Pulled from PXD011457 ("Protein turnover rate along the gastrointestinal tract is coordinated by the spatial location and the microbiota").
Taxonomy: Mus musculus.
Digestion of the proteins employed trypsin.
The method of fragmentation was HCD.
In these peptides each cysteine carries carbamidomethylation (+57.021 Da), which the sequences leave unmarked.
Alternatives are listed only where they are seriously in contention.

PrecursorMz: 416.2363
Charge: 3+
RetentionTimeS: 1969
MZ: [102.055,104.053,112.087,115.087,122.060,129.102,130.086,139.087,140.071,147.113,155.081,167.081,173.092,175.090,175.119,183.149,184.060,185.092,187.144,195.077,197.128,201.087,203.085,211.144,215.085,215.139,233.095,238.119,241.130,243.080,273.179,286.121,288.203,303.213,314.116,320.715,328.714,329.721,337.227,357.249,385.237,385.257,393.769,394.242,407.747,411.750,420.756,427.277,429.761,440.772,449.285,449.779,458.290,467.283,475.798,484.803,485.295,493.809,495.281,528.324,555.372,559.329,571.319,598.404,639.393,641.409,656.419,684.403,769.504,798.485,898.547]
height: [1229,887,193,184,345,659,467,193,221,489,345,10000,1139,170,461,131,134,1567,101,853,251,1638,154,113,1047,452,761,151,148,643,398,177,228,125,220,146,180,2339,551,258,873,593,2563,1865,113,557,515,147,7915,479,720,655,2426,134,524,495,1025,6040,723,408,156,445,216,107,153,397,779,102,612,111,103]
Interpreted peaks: y1 147.113 | y2 303.213 | y5^2+ 337.227 | y6^2+ 393.769 | y7^2+ 458.290 | y8^2+ 493.809 | y9^2+ 559.329 | y1-H2O 129.102 | y1-NH3 130.086 | y4-NH3 555.372 | y5-NH3 656.419 | y5-NH3^2+ 328.714 | y6-NH3 769.504 | y6-NH3^2+ 385.257 | y7-NH3 898.547 | y7-H2O^2+ 449.285 | y7-NH3^2+ 449.779 | y8-H2O^2+ 484.803 | y8-NH3^2+ 485.295 | b2-H2O 243.080 | b3-H2O 314.116 | a1 102.055 | a2 233.095 | imm(M) 104.053 | imm(R-NH3) 112.087
Peptide: EMAELTRLRK
Assignment confidence: 99%
Mods: none | Theoretical neutral mass: 1245.6863 Da | Precursor mass error: +0.6 ppm | Intensity explained: 37% | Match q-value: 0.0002 | Protein match: Spectrin beta chain, non-erythrocytic 1 (Sptbn1, Q62261) | Protein positions: 833-842